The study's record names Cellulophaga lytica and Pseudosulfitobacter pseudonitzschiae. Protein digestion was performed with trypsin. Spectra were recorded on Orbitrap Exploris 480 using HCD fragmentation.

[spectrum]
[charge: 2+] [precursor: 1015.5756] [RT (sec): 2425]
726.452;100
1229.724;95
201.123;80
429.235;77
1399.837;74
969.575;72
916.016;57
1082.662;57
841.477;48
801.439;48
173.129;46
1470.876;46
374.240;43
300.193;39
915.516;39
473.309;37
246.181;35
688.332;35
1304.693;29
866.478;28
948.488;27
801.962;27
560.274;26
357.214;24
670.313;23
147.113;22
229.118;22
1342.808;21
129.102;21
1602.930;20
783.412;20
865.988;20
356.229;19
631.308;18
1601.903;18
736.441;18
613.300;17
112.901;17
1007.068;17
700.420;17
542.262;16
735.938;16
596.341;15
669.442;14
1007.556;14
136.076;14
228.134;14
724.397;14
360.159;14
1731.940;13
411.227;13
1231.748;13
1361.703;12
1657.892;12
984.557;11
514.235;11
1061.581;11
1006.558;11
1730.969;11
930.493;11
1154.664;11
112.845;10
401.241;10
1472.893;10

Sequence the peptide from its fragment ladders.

Neutral mass 2029.137 Da (precursor m/z 1015.5756, 2+).

Beginning at water plus a proton (19.018), read the y ions from the C-terminus:
y1 147.113: +128.095 = K
y2 246.181: +99.068 = V
y3 374.240: +128.059 = Q
y4 473.309: +99.069 = V
y 726.452: +253.143 = tentatively P + R, order unknown
y 841.477: +115.025 = D
y 969.575: +128.098 = K
y 1082.662: +113.087 = L/I
y 1229.724: +147.062 = F
y 1342.808: +113.084 = L/I
y 1399.837: +57.029 = G
y 1470.876: +71.039 = A
y 1601.903: +131.027 = M
Spacing between the final y ion and MH+: 428.24 = a stretch of undetermined residues

Beginning at a proton (1.007), read the b ions from the N-terminus:
b2 201.123: +200.116 = tentatively L/I + S, or T + V, order unknown
b3 300.193: +99.070 = V
b4 429.235: +129.042 = E
b5 560.274: +131.039 = M
b6 631.308: +71.034 = A
b7 688.332: +57.024 = G
b9 948.488: +260.156 = tentatively F + L/I, order unknown
b10 1061.581: +113.093 = L/I
b12 1304.693: +243.112 = tentatively D + K, or G + W, order unknown
b13 1361.703: +57.010 = G

Given the precursor mass, the b ion at 1361.703 and the y ion at 473.309 break bonds that are 196.14 apart: tentatively P + V, order unknown

Putting the steps together: (200.116 Da)VEMAGLFLKDG(196.14 Da)VQVK. This is not a full sequence. Read L as L or I.

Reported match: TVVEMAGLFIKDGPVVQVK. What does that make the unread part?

TV weighs 200.116, for the gap of 200.116.
PV weighs 196.121, for the gap of 196.14.
The whole peptide comes to 2029.128 Da, against 2029.137 measured.

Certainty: firm, 99%
Peaks accounted for:
129.102 y1-18
147.113 y1
173.129 a2
201.123 b2
228.134 internal VQ
229.118 internal VE
246.181 y2
300.193 b3
356.229 y3-18
357.214 y3-17
360.159 internal VEM
374.240 y3
401.241 a4
411.227 b4-18
429.235 b4
473.309 y4
542.262 b5-18
560.274 b5
613.300 b6-18
631.308 b6
688.332 b7
700.420 y13(2+)
726.452 y7
735.938 y14(2+)
736.441 y14(2+) M+1
783.412 b8-18
841.477 y8
865.988 y16(2+)
915.516 y17(2+)
916.016 y17(2+) M+1
948.488 b9
969.575 y9
1006.558 prec-18(2+)
1007.068 prec-17(2+)
1061.581 b10
1082.662 y10
1229.724 y11
1304.693 b12
1342.808 y12
1361.703 b13
1399.837 y13
1470.876 y14
1601.903 y15
1730.969 y16